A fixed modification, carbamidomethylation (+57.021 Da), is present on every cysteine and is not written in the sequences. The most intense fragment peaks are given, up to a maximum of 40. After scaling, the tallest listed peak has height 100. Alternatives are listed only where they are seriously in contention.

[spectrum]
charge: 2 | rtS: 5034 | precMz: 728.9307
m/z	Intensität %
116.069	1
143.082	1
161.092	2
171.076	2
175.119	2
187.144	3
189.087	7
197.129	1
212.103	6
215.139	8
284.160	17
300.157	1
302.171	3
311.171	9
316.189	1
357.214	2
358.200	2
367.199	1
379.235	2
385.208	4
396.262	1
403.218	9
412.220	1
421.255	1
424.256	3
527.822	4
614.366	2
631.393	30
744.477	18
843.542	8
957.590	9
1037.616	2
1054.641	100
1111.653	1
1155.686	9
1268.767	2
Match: STLTPNVLPLFVR [confident, 99%]
Modifications: none
Molecular formula: C68H113N17O18
Calculated monoisotopic mass: 1455.8449 Da
Precursor error: +1.3 ppm
Cleavages seen: 9 of 12
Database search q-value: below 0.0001
From protein: Glutaminase A (SMACR_02525, A0A8S8ZQD4)
Order taken from the database: S1-T2, P9-L10, F11-V12
Fragment assignments: 175.119 (y1 +R) | 421.255 (y3 +FV) | 631.393 (y5 +PL) | 744.477 (y6 +L) | 843.542 (y7 +V) | 957.590 (y8 +N) | 1054.641 (y9 +P) | 527.822 (y9^2) | 1155.686 (y10 +T) | 1268.767 (y11 +L) | 189.087 (b2 +ST) | 302.171 (b3 +L) | 403.218 (b4 +T) | 614.366 (y5-NH3) | 1037.616 (y9-NH3) | 171.076 (b2-H2O) | 284.160 (b3-H2O) | 385.208 (b4-H2O) | 161.092 (a2) | 187.144 (TL-CO internal) | 197.129 (TL-H2O internal) | 212.103 (PN internal) | 215.139 (TL internal) | 311.171 (PNV internal) | 316.189 (TLT internal) | 412.220 (TPNV internal) | 424.256 (PNVL internal)

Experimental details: Source organism: Sordaria macrospora. Recorded for this sample: strain: R19027 (wild type); genotype: wild type; genome: PRJNA391581; material: mycelium; time: 7 days; medium: BMM liquid medium; method: trypsin digestion, pH 8. Digestion was done with trypsin.